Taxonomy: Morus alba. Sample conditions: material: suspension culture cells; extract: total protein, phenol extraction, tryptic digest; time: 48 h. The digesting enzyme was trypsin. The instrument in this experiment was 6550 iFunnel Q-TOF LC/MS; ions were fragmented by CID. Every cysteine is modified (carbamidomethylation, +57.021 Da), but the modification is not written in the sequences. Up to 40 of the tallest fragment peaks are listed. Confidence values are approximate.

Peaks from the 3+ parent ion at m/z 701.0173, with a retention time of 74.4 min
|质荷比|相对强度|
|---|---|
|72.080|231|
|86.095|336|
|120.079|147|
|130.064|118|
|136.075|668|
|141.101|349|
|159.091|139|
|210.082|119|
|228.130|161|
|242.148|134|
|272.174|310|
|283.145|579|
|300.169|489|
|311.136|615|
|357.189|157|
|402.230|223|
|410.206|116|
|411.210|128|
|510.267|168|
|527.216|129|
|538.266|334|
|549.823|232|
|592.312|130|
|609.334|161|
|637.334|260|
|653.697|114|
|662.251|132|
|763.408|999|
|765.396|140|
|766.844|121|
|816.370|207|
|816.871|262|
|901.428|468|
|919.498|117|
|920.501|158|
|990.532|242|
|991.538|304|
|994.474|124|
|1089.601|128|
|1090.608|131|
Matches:
- IWGIVGDQWSSFEGHPSAK (very likely, 90%)
Modified residues: none | Formula: C97H137N25O28 | Precursor error: +11.2 ppm | Bond coverage: 6 of 18 | From protein: Acid phosphatase 1 (L484_015858, W9QWY6) | Position in protein: 226-244 | Neutral mass: 2100.030 Da | Residues the ladder does not order: G6-H15, P16-K19
Ion assignments: 300.169 (b2+); 901.428 (y17++); 86.095 (immonium L/I); 272.174 (a2+); 816.871 (y15++ 13C); 72.080 (immonium V); 402.230 (y4+); 816.370 (y15++); 357.189 (b3+); 120.079 (immonium F); 159.091 (immonium W); 994.474 (y18++); 766.844 (y14++)